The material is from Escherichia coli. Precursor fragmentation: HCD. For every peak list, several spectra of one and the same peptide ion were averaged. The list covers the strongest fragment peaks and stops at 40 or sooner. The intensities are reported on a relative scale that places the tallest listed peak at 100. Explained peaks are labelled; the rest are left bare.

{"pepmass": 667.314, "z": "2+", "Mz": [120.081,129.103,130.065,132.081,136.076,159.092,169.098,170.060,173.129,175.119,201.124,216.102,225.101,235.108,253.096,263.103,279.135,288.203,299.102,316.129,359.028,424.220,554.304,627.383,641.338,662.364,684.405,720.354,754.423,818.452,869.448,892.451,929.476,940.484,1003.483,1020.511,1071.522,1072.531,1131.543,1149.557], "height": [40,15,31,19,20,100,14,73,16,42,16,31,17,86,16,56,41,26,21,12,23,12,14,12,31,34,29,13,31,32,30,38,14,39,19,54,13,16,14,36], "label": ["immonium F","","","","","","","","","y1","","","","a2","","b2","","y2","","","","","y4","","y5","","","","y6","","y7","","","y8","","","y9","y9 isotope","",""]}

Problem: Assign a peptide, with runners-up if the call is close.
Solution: DFMADISHELR - very high